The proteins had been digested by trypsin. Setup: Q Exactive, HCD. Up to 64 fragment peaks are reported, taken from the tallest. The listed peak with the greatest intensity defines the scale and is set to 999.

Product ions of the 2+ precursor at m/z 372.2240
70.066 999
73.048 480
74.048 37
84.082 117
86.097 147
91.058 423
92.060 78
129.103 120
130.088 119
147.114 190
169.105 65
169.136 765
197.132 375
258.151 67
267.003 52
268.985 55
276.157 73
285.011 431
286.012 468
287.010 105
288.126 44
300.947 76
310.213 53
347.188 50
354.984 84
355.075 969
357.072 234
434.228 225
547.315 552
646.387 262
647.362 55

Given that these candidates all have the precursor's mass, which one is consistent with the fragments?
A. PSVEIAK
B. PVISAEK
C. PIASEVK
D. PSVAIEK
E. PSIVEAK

Chosen: B (PVISAEK). The b and y ion matches total 2 for A, 8 for B, 2 for C, 3 for D and 3 for E.

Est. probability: 0.99
Identified fragments: 147.114: y1, 276.157: y2, 347.188: y3, 434.228: y4, 547.315: y5, 646.387: y6, 197.132: b2, 310.213: b3, 129.103: y1-H2O, 130.088: y1-NH3, 258.151: y2-H2O, 169.136: a2, 70.066: imm(P), 84.082: imm(K-NH3), 86.097: imm(L/I)